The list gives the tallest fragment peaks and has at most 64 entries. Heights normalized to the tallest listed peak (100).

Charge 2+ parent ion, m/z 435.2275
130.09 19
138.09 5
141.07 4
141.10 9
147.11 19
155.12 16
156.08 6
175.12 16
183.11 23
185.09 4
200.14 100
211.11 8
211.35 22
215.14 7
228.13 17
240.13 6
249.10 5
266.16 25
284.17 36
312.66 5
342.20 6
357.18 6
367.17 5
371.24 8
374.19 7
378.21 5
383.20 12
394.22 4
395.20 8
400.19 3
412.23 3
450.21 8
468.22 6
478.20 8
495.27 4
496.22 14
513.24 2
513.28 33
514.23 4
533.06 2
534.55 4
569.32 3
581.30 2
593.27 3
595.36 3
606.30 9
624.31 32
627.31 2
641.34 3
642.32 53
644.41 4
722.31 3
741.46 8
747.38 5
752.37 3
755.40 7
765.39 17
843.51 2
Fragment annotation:
m/z 147.11: y1
m/z 284.17: y2
m/z 412.23: y3
m/z 513.28: y4
m/z 642.32: y5
m/z 755.40: y6
m/z 378.21: y6++
m/z 228.13: b2
m/z 357.18: b3
m/z 130.09: y1-NH3
m/z 266.16: y2-H2O
m/z 394.22: y3-H2O
m/z 395.20: y3-NH3
m/z 495.27: y4-H2O
m/z 624.31: y5-H2O
m/z 312.66: y5-H2O++
m/z 211.11: b2-NH3
m/z 200.14: a2
m/z 367.17: TQH internal
m/z 496.22: ETQH internal
Proposed peptide: NLETQHK (prob. 99%)
Mods: none; Formula: C36H60N12O13; Mass error: +0.2 ppm; Explained intensity: 61%; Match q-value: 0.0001; Precursor neutral mass: 868.440 Da; Order taken from the database: none

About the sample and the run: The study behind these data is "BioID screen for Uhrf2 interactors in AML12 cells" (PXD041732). Sample from Mus musculus. Experimental condition: strain: AML12; material: hepatocyte cell line cells; genotype: doxycycline-inducible Uhrf2-BioID; treatment: doxycycline + MG-132; dose: doxycycline 10 ug/ml, MG-132 5 uM; medium: DMEM, 10% FBS, 1% penicillin/streptomycin, 50 uM biotin; extract: streptavidin pull-down of biotinylated proteins. Enzyme: trypsin. What were the spectra measured on? Q Exactive HF.